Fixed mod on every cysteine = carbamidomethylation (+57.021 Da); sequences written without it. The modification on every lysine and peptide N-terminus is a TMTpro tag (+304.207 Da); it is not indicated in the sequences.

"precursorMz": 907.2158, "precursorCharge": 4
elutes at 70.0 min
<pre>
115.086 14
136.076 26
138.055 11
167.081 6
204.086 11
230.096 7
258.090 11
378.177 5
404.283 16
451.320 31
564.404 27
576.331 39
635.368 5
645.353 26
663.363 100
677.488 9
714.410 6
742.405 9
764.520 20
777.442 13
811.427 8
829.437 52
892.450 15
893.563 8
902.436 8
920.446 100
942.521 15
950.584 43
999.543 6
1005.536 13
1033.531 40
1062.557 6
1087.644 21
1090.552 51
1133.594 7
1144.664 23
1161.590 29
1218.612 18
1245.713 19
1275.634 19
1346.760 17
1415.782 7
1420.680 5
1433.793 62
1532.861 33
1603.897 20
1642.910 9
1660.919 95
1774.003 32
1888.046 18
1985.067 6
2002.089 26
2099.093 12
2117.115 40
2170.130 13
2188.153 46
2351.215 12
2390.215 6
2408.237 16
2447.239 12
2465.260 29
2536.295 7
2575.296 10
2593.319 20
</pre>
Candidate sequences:
- VGDSPCIGAGGYADNNLGAVSTTGHGESILK [very strong]
Elemental formula: C142[13C]14H251N39[15N]4O53S; Error: +0.0 ppm; Source protein: Isoaspartyl peptidase/L-asparaginase (Asrgl1, Q8VI04); Protein positions: 220-250; Species: Rattus norvegicus
Ions assigned:
m/z 663.363: b_4
m/z 920.446: b_6
m/z 1660.919: y_14
m/z 1433.793: y_11
m/z 1090.552: b_8
m/z 2188.153: y_19
m/z 950.584: y_6
m/z 1033.531: b_7
m/z 2117.115: y_18
m/z 576.331: b_3
m/z 1532.861: y_12
m/z 1774.003: y_15
m/z 451.320: y_1
m/z 1161.590: b_9
m/z 2465.260: y_22
m/z 564.404: y_2
m/z 645.353: b_4-18
m/z 136.076: immonium Y
m/z 2002.089: y_17
m/z 1144.664: y_8
m/z 1087.644: y_7
m/z 1603.897: y_13
m/z 764.520: y_4
m/z 2593.319: y_24
m/z 1245.713: y_9
m/z 1275.634: b_11
m/z 1218.612: b_10
m/z 1888.046: y_16
m/z 1346.760: y_10
m/z 404.283: b_1
m/z 2408.237: y_21
m/z 892.450: a_6
m/z 1005.536: a_7
m/z 2170.130: y_19-18
m/z 2099.093: y_18-18
m/z 2351.215: y_20
m/z 2447.239: y_22-18
m/z 258.090: PC internal
m/z 2575.296: y_24-18
m/z 742.405: b_5-18
m/z 1642.910: y_14-18
m/z 677.488: y_3
m/z 902.436: b_6-18
m/z 893.563: y_5
m/z 1415.782: y_11-18
m/z 1133.594: a_9
m/z 230.096: PC-28 internal
m/z 2536.295: y_23
m/z 1985.067: y_17-17
m/z 1062.557: a_8
m/z 2390.215: y_21-18
m/z 1420.680: b_12-18
m/z 635.368: a_4

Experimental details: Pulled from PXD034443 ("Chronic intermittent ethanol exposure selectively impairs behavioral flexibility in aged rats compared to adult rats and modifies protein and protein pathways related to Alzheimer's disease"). The sample was prepared from Rattus norvegicus. Sample details: material: hippocampus; time: young adult (8 weeks old at start); tmt mix: ethanol gavage and water gavage rats; fraction: 22. Peptides were generated by digestion with trypsin. Acquisition was done on Q Exactive HF.